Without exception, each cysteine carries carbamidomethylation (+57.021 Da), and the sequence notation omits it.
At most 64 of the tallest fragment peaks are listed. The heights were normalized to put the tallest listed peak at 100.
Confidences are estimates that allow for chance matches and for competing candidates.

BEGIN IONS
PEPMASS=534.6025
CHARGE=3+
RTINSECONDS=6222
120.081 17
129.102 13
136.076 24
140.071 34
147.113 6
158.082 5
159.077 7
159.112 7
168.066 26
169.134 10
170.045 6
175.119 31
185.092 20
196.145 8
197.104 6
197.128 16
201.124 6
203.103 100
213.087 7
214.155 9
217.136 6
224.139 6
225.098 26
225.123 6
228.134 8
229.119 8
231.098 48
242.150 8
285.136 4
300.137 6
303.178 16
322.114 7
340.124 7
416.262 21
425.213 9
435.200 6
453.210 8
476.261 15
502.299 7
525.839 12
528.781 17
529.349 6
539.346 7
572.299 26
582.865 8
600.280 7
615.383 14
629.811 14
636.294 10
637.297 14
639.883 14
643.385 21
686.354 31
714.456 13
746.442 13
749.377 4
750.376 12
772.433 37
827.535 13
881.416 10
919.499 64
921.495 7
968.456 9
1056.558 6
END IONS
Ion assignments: y1 +R 175.119, y2 +Q 303.178, y3 +L 416.262, y4 +L 529.349, y5 +N 643.385, y6 +E 772.433, y7 +F 919.499, y8 +H 1056.558, y8²⁺ 528.781, y9²⁺ +S 572.299, y10²⁺ +D 629.811, y11²⁺ +L 686.354, b2 +TE 231.098, b2-H2O 213.087, a2 203.103, int. SH-CO 197.104, int. LD-CO 201.124, int. LQ-CO 214.155, int. SH 225.098, int. NL 228.134, int. LD 229.119, int. LQ 242.150, int. HF 285.136, int. DSH-H2O 322.114, int. DSH 340.124, int. LDSH 453.210, immonium F 120.081
Best hit: TELDSHFENLLQR
Probability correct: 99%
Mods: none; Formula: C69H108N20O24; Share of listed intensity explained: 58%; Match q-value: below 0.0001; Protein's organism: Caenorhabditis elegans; Order not fixed by the main ion series: T1-E2

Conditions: The sample was prepared from Caenorhabditis elegans. Sample conditions: material: whole animals, neuronal proteins labelled by TurboID; genotype: pan-neuronal pkc-1(A160E) gain of function; pan-neuronal TurboID; time: young adult; extract: streptavidin-enriched proteins, total peptides. Protease used: trypsin. Fragmentation by HCD; spectra measured on Q Exactive HF.